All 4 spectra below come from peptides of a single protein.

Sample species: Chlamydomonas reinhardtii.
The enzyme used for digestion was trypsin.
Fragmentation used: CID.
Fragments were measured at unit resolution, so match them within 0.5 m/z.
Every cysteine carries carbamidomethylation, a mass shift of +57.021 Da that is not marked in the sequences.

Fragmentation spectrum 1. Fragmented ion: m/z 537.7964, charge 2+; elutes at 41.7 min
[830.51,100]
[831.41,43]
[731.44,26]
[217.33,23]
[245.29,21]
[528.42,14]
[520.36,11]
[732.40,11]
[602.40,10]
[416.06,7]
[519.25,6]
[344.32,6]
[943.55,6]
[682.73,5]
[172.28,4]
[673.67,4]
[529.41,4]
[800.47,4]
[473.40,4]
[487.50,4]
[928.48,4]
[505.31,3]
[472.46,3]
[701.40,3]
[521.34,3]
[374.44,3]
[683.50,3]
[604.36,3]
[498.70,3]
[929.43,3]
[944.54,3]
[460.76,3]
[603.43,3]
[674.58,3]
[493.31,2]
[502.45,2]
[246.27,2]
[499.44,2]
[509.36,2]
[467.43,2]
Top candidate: MIVEDLVQK
Assignment confidence: 0.99
Could also be: none close
Interpreted peaks:
mz,ion
487.50,y4
602.40,y5
731.44,y6
830.51,y7
943.55,y8
472.46,y8^2
245.29,b2
344.32,b3
473.40,b4
701.40,b6
800.47,b7
928.48,b8
217.33,a2
603.43,y5 M+1
732.40,y6 M+1
831.41,y7 M+1
944.54,y8 M+1

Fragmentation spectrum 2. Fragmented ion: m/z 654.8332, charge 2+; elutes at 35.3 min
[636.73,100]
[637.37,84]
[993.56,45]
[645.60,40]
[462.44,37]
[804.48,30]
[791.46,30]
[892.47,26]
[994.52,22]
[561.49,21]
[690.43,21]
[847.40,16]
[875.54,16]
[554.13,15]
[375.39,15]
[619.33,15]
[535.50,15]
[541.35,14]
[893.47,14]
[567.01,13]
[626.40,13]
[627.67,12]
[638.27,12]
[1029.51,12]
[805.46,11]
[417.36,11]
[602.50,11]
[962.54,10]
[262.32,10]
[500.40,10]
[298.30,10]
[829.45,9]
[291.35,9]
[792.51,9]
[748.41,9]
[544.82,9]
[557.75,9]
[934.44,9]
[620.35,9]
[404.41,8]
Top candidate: DSITTTEVSISR
Assignment confidence: 0.99
Could also be: none close
Interpreted peaks:
mz,ion
262.32,y2
375.39,y3
462.44,y4
561.49,y5
690.43,y6
791.46,y7
892.47,y8
993.56,y9
554.13,y10^2
417.36,b4
619.33,b6
748.41,b7
847.40,b8
934.44,b9
829.45,b8-H2O
1029.51,b10-H2O
645.60,parent-H2O^2
792.51,y7 M+1
893.47,y8 M+1
994.52,y9 M+1

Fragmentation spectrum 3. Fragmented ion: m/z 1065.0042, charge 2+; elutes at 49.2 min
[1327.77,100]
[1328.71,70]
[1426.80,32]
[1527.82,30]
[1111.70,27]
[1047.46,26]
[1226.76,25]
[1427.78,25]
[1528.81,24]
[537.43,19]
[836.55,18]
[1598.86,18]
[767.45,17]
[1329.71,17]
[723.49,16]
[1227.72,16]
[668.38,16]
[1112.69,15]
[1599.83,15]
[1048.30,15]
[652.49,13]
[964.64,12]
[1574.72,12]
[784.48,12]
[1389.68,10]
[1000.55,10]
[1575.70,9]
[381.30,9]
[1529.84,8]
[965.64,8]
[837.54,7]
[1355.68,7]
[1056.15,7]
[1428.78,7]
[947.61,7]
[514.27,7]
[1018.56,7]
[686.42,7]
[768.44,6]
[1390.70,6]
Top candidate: QESGEATVTDFQLADGVYAK
Assignment confidence: 0.99
Could also be: none close
Interpreted peaks:
mz,ion
381.30,y3
537.43,y5
652.49,y6
723.49,y7
836.55,y8
964.64,y9
1111.70,y10
1226.76,y11
1327.77,y12
1426.80,y13
1527.82,y14
1598.86,y15
1018.56,b10
947.61,y9-NH3
514.27,b5-NH3
686.42,b7-NH3
784.48,b8-H2O
1000.55,b10-H2O
1389.68,b13-NH3
1574.72,b15-H2O
1056.15,parent-H2O^2
837.54,y8 M+1
965.64,y9 M+1
1112.69,y10 M+1
1227.72,y11 M+1
1328.71,y12 M+1
1390.70,b13-NH3 M+1
1427.78,y13 M+1
1528.81,y14 M+1
1575.70,b15-H2O M+1
1599.83,y15 M+1

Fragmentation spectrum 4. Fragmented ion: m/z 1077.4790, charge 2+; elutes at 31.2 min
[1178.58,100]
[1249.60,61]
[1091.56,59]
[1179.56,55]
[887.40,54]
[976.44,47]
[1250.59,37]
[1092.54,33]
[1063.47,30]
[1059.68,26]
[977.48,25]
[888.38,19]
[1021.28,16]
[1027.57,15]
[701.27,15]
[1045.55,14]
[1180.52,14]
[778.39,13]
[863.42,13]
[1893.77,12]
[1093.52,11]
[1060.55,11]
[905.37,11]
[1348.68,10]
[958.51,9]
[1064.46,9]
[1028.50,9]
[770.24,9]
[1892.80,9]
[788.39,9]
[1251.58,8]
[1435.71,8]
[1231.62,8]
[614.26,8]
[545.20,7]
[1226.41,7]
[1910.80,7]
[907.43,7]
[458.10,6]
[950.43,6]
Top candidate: [Acetyl]-ASEGASSSSVASPSESGGM[Oxidation]SVPK
Assignment confidence: 0.99
Could also be: none close
Interpreted peaks:
mz,ion
778.39,y8
907.43,y9
1091.56,y11
1178.58,y12
1249.60,y13
1348.68,y14
1435.71,y15
1021.28,y22^2
458.10,b5
545.20,b6
905.37,b10
976.44,b11
1063.47,b12
1910.80,b21
1231.62,y13-H2O
614.26,b7-H2O
701.27,b8-H2O
788.39,b9-H2O
887.40,b10-H2O
958.51,b11-H2O
1045.55,b12-H2O
1892.80,b21-H2O
1893.77,b21-NH3
888.38,b10-H2O M+1
1064.46,b12 M+1
1092.54,y11 M+1
1179.56,y12 M+1
1250.59,y13 M+1

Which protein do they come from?
Prefoldin subunit 3 (CHLRE_06g261650v5, A8HXD3).

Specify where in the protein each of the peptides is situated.
ASEGASSSSVASPSESGGMSVPK (2-24), MIVEDLVQK (56-64), QESGEATVTDFQLADGVYAK (89-108), DSITTTEVSISR (161-172).

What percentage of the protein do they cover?
covered=64; length=191 residues; coverage=34%